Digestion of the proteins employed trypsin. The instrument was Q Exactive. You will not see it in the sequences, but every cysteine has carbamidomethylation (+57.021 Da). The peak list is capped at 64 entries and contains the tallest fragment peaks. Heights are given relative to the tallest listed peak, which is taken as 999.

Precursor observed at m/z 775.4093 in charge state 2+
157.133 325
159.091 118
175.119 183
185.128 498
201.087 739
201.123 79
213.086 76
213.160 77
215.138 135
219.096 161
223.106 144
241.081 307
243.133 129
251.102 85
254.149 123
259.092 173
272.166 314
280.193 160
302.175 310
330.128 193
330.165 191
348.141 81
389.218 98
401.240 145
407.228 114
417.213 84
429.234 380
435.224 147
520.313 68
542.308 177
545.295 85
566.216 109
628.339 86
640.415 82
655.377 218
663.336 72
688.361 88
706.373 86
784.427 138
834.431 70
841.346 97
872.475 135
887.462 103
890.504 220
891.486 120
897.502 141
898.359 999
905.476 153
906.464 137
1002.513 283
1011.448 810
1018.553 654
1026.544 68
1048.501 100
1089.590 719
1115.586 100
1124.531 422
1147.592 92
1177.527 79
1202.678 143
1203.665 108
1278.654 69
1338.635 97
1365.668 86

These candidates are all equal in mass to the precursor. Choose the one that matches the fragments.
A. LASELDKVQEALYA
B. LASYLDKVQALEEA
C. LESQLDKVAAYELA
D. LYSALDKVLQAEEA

B, which is LASYLDKVQALEEA. Count of matched b and y ions: 4 for A, 15 for B, 2 for C and 8 for D.

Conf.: 0.99
Identified fragments: 201.087 [y2-H2O] | 1089.590 [b10] | 1018.553 [b9] | 185.128 [b2] | 157.133 [a2] | 272.166 [b3] | 241.081 [int EE-H2O] | 1002.513 [y9] | 890.504 [b8] | 330.128 [y3-H2O] | 259.092 [int EE] | 219.096 [y2] | 435.224 [b4] | 223.106 [int SY-CO] | 1202.678 [b11] | 872.475 [b8-H2O] | 215.138 [int LE-CO] | 243.133 [int LE] | 254.149 [b3-H2O] | 407.228 [a4] | 1115.586 [y10] | 1365.668 [y12] | 545.295 [b10^2+] | 251.102 [int SY] | 417.213 [b4-H2O] | 348.141 [y3] | 663.336 [b6] | 1278.654 [y11]